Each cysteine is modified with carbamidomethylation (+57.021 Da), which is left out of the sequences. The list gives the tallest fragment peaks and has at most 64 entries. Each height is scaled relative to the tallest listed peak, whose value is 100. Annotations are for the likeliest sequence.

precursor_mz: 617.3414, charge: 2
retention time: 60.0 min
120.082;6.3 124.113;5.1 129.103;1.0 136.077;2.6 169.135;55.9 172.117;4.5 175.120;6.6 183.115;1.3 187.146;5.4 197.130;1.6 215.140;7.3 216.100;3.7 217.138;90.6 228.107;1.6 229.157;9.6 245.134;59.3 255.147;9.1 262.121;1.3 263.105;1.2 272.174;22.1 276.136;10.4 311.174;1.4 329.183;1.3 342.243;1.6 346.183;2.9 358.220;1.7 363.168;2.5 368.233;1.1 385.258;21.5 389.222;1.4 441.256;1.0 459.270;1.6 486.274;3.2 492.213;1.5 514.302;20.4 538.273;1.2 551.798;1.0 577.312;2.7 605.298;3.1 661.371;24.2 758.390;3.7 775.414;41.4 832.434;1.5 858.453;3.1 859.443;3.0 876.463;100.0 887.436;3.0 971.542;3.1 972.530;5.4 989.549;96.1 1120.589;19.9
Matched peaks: 175.12 -> y1, 272.17 -> y2, 385.26 -> y3, 514.30 -> y4, 661.37 -> y5, 775.41 -> y6, 876.46 -> y7, 989.55 -> y8, 1120.59 -> y9, 245.13 -> b2, 358.22 -> b3, 459.27 -> b4, 255.15 -> y2-NH3, 368.23 -> y3-NH3, 758.39 -> y6-NH3, 858.45 -> y7-H2O, 859.44 -> y7-NH3, 971.54 -> y8-H2O, 972.53 -> y8-NH3, 486.27 -> y8-H2O^2, 551.80 -> y9-H2O^2, 441.26 -> b4-H2O, 217.14 -> a2, 187.15 -> int. IT-CO, 197.13 -> int. IT-H2O, 215.14 -> int. IT, 216.10 -> int. TN, 262.12 -> int. NF, 311.17 -> int. ITN-H2O, 329.18 -> int. ITN, 346.18 -> int. MIT, 363.17 -> int. TNF, 492.21 -> int. TNFE, 120.08 -> immonium F
Leading candidate: IMITNFELPR
Confidence: 99%
Modifications: none
Molecular formula: C56H92N14O15S
Matched intensity: 84%
Bonds covered: 9 of 9
Species: Homo sapiens

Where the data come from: The sample material stems from Homo sapiens. Dissociation method: HCD.